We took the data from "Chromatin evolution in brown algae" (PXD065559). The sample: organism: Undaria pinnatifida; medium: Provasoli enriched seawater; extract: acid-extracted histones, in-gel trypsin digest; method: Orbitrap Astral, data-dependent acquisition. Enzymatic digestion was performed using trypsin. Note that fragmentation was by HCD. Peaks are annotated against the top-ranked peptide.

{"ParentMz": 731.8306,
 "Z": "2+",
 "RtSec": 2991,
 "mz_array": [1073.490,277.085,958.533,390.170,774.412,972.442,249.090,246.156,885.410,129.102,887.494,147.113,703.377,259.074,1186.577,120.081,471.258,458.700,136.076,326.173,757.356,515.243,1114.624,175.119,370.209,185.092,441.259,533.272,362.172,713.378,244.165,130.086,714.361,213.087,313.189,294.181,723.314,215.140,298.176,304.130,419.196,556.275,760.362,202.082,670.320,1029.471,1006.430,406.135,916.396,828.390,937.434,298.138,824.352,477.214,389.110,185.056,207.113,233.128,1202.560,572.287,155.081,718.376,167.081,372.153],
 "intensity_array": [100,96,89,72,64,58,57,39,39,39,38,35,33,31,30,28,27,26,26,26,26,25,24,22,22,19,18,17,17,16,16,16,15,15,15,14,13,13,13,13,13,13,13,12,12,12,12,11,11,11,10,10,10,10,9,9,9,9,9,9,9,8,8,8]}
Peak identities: 147.11 y1 +K, 294.18 y2 +F, 556.28 y4 +DF, 670.32 y5 +N, 757.36 y6 +S, 828.39 y7 +A, 885.41 y8 +G, 972.44 y9 +S, 1073.49 y10 +T, 1186.58 y11 +I, 277.09 b2 +M[+15.9949]E, 390.17 b3 +I, 129.10 y1-H2O, 130.09 y1-NH3, 213.09 b2-CH4SO, 259.07 b2-H2O, 326.17 b3-CH4SO, 249.09 a2, 362.17 a3, 723.31 parent-NH3 2+, 202.08 int. SN, 215.14 int. IT, 120.08 Imm-F
Leading candidate: M[+15.9949]EITSGASNDFFK - 0.99
Molecular formula: C63H95N15O23S
Calculated mass: 1461.6446 Da
Explained intensity: 50%
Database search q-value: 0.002
Order not fixed by the main ion series: M1-E2, D10-F11